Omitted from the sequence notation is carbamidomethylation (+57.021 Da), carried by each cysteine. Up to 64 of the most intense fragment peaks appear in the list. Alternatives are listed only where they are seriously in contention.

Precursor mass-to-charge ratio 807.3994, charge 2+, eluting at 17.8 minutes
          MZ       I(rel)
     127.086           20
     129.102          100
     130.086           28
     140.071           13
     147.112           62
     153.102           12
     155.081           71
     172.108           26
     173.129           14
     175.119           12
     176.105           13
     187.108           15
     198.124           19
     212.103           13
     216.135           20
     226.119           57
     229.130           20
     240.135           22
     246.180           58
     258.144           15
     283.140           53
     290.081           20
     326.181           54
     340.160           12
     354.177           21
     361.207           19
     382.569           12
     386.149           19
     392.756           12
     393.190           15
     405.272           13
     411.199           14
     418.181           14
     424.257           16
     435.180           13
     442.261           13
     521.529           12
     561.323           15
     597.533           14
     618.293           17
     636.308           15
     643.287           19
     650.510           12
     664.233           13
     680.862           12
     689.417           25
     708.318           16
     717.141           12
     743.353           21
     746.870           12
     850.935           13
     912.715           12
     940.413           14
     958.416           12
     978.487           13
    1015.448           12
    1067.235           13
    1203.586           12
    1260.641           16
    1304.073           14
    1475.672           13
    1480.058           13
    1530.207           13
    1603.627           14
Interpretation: PGAGAGPQCEKTVDVK (99%)
Chemical formula: C67H112N20O24S; Monoisotopic mass: 1612.7879 Da; Share of listed intensity explained: 59%; Bond coverage: 11 of 15; Measured neutral mass: 1612.784 Da; Residues the ladder does not order: P1-G2, P7-Q8, C9-E10, T12-V13
Fragment annotation:
127.086 a2
129.102 y1-H2O
130.086 y1-NH3
147.112 y1
155.081 b2
198.124 a3
226.119 b3
240.135 EK-H2O internal
246.180 y2
258.144 EK internal
283.140 b4
290.081 CE internal
326.181 a5
354.177 b5
361.207 y3
386.149 PQC internal
393.190 b6-H2O
411.199 b6
442.261 y4-H2O
561.323 y5
618.293 b8-H2O
636.308 b8
643.287 PQCEK internal
689.417 y6
978.487 y8

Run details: These are HCD spectra. Origin: chemical peptide synthesis.